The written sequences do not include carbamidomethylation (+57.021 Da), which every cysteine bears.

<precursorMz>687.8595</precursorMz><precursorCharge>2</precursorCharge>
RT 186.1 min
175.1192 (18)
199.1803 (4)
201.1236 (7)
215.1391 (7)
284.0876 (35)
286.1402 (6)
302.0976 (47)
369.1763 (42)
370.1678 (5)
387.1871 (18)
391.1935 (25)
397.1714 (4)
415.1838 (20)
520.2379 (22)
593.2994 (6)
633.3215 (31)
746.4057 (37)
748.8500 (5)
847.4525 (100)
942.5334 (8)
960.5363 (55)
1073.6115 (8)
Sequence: EGDILTLLESER (near certain)
Calculated monoisotopic mass: 1373.7038 Da
Precursor error: +0.5 ppm
Explained intensity: 86%
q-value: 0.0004
Measured neutral mass: 1373.704 Da
Fragment annotation: 175.1192 -> y1, 215.1391 -> internal-LT, 284.0876 -> b3-18, 286.1402 -> internal-GDI, 302.0976 -> b3, 387.1871 -> a4, 391.1935 -> y3, 397.1714 -> b4-18, 415.1838 -> b4, 520.2379 -> y4, 633.3215 -> y5, 746.4057 -> y6, 847.4525 -> y7, 942.5334 -> y8-18, 960.5363 -> y8, 1073.6115 -> y9

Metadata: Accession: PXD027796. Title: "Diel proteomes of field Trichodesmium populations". Conditions of this sample: organism: Trichodesmium; material: colonies of mixed morphology; setting: open ocean surface, subtropical Atlantic; extract: SDS protein extract, tryptic digest. The peptides result from digestion with trypsin. Measurements were performed with Q Exactive HF as the instrument.